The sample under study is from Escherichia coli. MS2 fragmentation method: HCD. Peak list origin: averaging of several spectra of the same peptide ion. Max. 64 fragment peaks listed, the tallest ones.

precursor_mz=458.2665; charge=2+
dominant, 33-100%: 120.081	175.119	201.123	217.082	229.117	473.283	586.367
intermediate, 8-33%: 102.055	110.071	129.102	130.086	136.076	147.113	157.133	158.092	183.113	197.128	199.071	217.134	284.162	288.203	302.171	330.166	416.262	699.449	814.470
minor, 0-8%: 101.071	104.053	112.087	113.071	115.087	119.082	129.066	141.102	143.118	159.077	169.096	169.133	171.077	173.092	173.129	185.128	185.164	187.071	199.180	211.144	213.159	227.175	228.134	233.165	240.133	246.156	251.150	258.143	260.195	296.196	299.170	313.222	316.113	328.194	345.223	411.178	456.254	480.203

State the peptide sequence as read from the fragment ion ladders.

Neutral mass 914.518 Da (precursor m/z 458.2665, 2+).

y ladder (C-terminus first), start = water + proton (19.018):
y1 175.119: +156.101 = R
y2 246.156: +71.037 = A
y3 345.223: +99.067 = V
y4 416.262: +71.039 = A
y5 473.283: +57.021 = G
y6 586.367: +113.084 = L/I
y7 699.449: +113.082 = L/I
y8 814.470: +115.021 = a mass that would fit D
What remains between the final y ion and the whole peptide (MH+)? 101.06 = T

From a start of one proton (1.007), the b ions read from the N-terminal end:
b2 217.082: +216.075 = a gap that may be C + L/I, or D + T, or E + S (this step gives no order)
b3 330.166: +113.084 = L/I

Partial sequence: T{115.021}LLGAVAR. L stands for leucine or isoleucine, which have the same mass.

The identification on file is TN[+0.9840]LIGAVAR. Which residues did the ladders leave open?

115.021: N[+0.9840], 115.027 by calculation
Calculated mass 914.519 Da; observed 914.518 Da.

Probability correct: 0.99
Interpreted peaks: 473.283 (y5) | 586.367 (y6) | 175.119 (y1) | 217.082 (b2) | 302.171 (a3) | 158.092 (y1-NH3) | 699.449 (y7) | 416.262 (y4) | 199.071 (b2-H2O) | 330.166 (b3) | 814.470 (y8) | 228.134 (GAV internal) | 112.087 (imm(R-NH3)) | 328.194 (y3-NH3) | 345.223 (y3) | 246.156 (y2) | 299.170 (GAVA internal) | 456.254 (y5-NH3)